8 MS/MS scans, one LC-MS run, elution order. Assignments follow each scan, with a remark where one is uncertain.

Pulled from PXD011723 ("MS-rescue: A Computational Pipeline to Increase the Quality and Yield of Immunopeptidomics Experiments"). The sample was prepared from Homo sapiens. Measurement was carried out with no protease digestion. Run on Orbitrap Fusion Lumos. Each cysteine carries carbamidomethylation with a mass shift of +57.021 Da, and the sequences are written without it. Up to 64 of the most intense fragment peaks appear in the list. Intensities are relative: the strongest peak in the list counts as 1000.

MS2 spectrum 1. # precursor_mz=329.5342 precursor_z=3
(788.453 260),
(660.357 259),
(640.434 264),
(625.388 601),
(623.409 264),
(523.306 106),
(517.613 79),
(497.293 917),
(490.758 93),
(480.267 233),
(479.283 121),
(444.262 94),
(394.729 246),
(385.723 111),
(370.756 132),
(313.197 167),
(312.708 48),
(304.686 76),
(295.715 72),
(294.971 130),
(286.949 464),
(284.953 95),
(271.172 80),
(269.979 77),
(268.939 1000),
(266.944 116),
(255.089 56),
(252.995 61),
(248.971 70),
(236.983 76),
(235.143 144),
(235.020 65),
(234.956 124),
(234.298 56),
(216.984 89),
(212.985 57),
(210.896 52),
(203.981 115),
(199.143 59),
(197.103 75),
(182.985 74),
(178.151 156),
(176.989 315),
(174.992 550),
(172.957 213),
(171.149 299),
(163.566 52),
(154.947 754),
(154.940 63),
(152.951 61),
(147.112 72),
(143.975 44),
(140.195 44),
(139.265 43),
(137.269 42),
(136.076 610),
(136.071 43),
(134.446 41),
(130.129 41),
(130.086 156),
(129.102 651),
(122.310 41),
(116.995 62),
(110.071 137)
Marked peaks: 497.293 (y4); 129.102 (y1-H2O); 136.076 (imm(Y)); 625.388 (y5); 171.149 (a2); 788.453 (y6); 394.729 (y6²⁺); 480.267 (y4-NH3); 313.197 (y5²⁺); 130.086 (y1-NH3); 110.071 (imm(H)); 479.283 (y4-H2O); 444.262 (y7²⁺); 304.686 (y5-NH3²⁺); 147.112 (y1); 199.143 (b2)
Assignment: VVYKGRHK [98%]
PTMs: none
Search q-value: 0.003
Protein match: Cyclin-dependent kinase 1 (CDK1, P06493)
Residues the ladder does not order: G5-H7

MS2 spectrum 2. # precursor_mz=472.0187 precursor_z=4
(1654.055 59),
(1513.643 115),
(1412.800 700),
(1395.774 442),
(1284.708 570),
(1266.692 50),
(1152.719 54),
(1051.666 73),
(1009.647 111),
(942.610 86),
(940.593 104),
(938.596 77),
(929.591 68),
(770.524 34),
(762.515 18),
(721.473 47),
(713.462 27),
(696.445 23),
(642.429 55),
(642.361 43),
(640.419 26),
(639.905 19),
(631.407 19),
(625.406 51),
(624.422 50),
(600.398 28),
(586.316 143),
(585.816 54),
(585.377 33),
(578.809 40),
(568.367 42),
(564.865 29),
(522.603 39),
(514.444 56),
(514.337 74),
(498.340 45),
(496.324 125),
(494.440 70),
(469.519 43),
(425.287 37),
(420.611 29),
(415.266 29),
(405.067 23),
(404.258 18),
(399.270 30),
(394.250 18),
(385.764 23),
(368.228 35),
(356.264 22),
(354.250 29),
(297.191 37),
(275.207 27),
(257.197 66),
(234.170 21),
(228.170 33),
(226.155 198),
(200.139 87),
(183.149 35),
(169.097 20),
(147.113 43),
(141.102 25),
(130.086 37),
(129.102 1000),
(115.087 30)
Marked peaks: 129.102 (b2²⁺); 586.316 (y16³⁺); 496.324 (b5); 257.197 (b2); 624.422 (b6); 297.191 (int. KAP); 425.287 (b4); 368.228 (int. KAPA)
Assignment: KKAPAKSVKERIADSQE [75%] / another sequence or form [25%]

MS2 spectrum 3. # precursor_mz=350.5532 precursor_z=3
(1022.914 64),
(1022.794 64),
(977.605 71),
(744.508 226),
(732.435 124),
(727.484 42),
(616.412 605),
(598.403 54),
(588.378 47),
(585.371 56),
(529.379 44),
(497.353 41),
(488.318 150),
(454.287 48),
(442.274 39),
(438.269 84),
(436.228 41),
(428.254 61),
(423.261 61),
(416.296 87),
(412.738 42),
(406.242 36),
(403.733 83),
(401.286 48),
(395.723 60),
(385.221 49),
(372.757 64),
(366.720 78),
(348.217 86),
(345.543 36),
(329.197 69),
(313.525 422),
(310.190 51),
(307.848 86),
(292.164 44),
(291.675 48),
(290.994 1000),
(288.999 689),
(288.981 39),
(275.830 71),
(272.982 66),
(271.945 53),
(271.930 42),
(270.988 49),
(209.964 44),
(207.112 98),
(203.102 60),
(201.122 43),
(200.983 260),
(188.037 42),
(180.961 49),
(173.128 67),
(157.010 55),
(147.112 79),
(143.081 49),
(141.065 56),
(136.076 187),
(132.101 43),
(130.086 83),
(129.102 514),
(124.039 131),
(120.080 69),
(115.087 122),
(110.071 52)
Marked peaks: 616.412 (y5); 129.102 (y1-H2O); 744.508 (y6); 136.076 (imm(Y)); 115.087 (a2); 416.296 (y3); 130.086 (y1-NH3); 147.112 (y1); 372.757 (y6²⁺); 598.403 (y5-H2O); 143.081 (b2); 454.287 (y7²⁺); 529.379 (y4); 727.484 (y6-NH3)
Assignment: AAYKSILRK [99%]
PTMs: none
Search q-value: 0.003
Protein match: DmX-like protein 1 (DMXL1, Q9Y485)
Residues the ladder does not order: L7-R8

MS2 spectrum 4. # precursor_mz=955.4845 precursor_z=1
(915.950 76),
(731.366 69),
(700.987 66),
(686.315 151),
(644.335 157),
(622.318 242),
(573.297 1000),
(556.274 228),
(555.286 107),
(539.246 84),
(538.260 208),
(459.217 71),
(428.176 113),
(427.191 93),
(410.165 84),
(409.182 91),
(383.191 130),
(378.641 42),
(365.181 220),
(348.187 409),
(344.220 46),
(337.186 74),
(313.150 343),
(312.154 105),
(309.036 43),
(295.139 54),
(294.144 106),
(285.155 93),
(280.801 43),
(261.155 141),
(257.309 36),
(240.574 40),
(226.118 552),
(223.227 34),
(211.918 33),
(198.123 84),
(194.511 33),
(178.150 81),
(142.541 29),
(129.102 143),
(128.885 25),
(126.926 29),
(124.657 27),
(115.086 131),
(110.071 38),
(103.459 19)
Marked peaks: 573.297 (y5); 226.118 (int. PQ); 348.187 (y3); 313.150 (int. PQS); 556.274 (y5-NH3); 365.181 (b4-H2O); 644.335 (y6); 129.102 (y1-H2O); 261.155 (y2); 383.191 (b4); 555.286 (y5-H2O); 312.154 (b3); 427.191 (int. PQSN); 198.123 (int. PQ-CO); 459.217 (y4-NH3); 731.366 (y7); 295.139 (int. PQS-H2O)
Assignment: [Gln->pyro-Glu]-QISAPQSNK [99%]
PTMs: cyclisation to pyroglutamate on the N-terminus
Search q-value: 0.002
Protein match: Nuclear pore complex protein Nup93 (NUP93, Q8N1F7)
Residues the ladder does not order: Q1-I2, P5-Q6, N8-K9

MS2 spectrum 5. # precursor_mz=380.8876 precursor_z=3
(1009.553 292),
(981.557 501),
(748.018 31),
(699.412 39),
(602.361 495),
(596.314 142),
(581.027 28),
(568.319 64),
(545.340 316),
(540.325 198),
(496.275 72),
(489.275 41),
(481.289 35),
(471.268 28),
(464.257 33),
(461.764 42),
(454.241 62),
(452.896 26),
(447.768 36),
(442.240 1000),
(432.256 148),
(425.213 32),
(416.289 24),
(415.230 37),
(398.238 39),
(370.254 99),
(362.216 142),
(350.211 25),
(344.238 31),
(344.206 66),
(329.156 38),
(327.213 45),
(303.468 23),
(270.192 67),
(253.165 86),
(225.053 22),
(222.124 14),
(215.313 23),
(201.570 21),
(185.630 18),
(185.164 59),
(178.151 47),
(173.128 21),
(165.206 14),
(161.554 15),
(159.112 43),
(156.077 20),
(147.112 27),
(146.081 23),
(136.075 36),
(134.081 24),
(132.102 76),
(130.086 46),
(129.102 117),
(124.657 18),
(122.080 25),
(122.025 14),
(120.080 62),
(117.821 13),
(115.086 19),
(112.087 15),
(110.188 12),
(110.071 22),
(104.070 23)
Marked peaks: 442.240 (b4); 981.557 (a10); 602.361 (y6); 545.340 (y5); 1009.553 (b10); 432.256 (y4); 596.314 (b6); 253.165 (b2-NH3); 132.102 (y1); 496.275 (b10-H2O²⁺); 270.192 (b2); 568.319 (a6); 327.213 (b3); 461.764 (b9²⁺); 699.412 (y7); 329.156 (int. RGD); 415.230 (y4-NH3); 481.289 (int. PGLRG); 425.213 (b4-NH3); 350.211 (y7²⁺); 112.087 (imm(R-NH3))
Assignment: LRGDPGLRGSL [99%]
PTMs: none
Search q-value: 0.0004
Protein match: N-acetylglucosamine-1-phosphotransferase subunit gamma (GNPTG, Q9UJJ9)
Residues the ladder does not order: L1-R2, R8-G9

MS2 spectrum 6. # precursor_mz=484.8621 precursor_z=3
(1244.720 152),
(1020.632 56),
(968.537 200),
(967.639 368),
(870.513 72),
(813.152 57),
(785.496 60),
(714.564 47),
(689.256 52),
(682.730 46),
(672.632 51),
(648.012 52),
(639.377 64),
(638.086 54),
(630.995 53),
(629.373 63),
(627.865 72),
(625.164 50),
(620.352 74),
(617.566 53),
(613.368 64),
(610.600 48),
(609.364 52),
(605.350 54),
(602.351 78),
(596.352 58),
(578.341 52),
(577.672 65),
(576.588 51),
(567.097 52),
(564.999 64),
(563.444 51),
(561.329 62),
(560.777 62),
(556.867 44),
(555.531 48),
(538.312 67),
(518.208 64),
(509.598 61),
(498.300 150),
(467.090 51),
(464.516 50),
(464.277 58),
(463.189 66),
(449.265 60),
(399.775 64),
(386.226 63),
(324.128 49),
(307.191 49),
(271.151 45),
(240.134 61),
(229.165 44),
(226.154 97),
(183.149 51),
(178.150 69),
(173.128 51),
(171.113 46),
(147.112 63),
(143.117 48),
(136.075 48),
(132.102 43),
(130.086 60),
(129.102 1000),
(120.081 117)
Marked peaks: no ion series assigned
Assignment: unknown

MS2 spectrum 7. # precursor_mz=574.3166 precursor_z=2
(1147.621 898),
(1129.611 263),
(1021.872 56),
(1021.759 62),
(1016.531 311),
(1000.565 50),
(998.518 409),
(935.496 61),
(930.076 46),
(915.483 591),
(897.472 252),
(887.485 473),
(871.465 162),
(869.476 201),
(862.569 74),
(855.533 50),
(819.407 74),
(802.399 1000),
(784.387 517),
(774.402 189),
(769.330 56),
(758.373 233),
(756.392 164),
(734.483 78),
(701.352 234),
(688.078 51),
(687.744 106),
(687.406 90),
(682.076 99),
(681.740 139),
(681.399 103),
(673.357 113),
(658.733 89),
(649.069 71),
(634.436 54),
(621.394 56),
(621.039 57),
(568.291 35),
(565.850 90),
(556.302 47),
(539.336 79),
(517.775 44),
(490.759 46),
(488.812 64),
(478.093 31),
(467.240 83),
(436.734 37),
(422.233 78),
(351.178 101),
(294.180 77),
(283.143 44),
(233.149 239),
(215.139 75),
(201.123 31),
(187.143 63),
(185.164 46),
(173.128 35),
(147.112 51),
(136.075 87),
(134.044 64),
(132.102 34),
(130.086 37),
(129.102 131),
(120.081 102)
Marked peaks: 802.399 (b6); 1147.621 (p); 915.483 (b7); 784.387 (b6-H2O); 887.485 (a7); 998.518 (b8-H2O); 1016.531 (b8); 897.472 (b7-H2O); 233.149 (y2); 701.352 (b5); 774.402 (a6); 673.357 (a5); 681.399 (y6); 120.081 (imm(F)); 351.178 (b5²⁺); 136.075 (imm(Y)); 467.240 (b3); 215.139 (y2-H2O); 1000.565 (y8); 283.143 (a2); 132.102 (y1)
Assignment: FYRPHTITL [95%]
PTMs: none
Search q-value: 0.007
Protein match: Phosphatidylserine synthase 1 (PTDSS1, P48651)
Residues the ladder does not order: Y2-R3, P4-H5

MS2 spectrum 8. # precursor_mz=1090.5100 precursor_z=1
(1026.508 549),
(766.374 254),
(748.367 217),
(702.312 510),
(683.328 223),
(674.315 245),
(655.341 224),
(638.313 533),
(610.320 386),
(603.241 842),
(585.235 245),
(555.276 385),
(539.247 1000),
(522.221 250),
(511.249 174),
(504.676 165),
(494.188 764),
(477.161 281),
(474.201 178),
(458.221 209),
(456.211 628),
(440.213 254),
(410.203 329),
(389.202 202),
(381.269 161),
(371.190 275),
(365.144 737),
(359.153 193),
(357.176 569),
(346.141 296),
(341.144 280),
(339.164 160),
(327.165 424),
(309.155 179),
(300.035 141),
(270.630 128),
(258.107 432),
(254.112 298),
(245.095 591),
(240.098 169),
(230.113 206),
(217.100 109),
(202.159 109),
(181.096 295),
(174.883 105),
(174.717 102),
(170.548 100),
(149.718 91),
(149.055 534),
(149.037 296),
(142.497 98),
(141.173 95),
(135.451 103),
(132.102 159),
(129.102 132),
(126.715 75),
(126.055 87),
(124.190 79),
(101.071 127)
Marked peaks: 539.247 (b5-CH4SO); 603.241 (b5); 245.095 (b2); 1026.508 (p-CH4SO); 638.313 (b6-CH4SO); 702.312 (b6); 410.203 (b4-CH4SO); 346.141 (b3); 181.096 (b2-CH4SO); 371.190 (y3-H2O); 766.374 (b7-CH4SO); 674.315 (a6); 585.235 (b5-H2O); 389.202 (y3); 474.201 (b4); 132.102 (y1); 101.071 (imm(Q)); 217.100 (a2)
Assignment: M[Oxidation]PTQEVQEL [99%]
PTMs: oxidation on M1
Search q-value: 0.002
Protein match: WD repeat and SOCS box-containing protein 1 (WSB1, Q9Y6I7)
Residues the ladder does not order: M1-P2, Q7-E8